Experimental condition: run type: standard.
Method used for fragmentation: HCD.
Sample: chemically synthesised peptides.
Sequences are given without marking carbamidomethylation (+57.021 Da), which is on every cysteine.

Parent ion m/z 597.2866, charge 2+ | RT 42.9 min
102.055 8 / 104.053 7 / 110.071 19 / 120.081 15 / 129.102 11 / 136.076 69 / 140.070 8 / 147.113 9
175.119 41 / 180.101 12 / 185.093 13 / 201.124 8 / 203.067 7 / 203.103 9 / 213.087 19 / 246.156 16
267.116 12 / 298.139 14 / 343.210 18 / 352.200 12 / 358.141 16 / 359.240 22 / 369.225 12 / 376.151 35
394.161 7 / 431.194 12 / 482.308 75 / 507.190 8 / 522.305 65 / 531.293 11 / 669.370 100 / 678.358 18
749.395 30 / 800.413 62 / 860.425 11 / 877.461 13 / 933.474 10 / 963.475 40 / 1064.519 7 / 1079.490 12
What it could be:
  ETYMFYIAR	99%
Explained intensity: 59%; Cleavages seen: 8 of 8; Residues the ladder does not order: none
Assigned peaks:
102.055 8 = a(1) / 104.053 7 = immonium M / 110.071 19 = none / 120.081 15 = immonium F / 129.102 11 = none / 136.076 69 = immonium Y / 140.070 8 = none / 147.113 9 = none
175.119 41 = y(1) / 180.101 12 = none / 185.093 13 = none / 201.124 8 = none / 203.067 7 = none / 203.103 9 = a(2) / 213.087 19 = b(2)-H2O / 246.156 16 = y(2)
267.116 12 = none / 298.139 14 = none / 343.210 18 = none / 352.200 12 = none / 358.141 16 = none / 359.240 22 = y(3) / 369.225 12 = none / 376.151 35 = b(3)-H2O
394.161 7 = b(3) / 431.194 12 = none / 482.308 75 = none / 507.190 8 = b(4)-H2O / 522.305 65 = y(4) / 531.293 11 = none / 669.370 100 = y(5) / 678.358 18 = none
749.395 30 = none / 800.413 62 = y(6) / 860.425 11 = none / 877.461 13 = none / 933.474 10 = none / 963.475 40 = y(7) / 1064.519 7 = y(8) / 1079.490 12 = none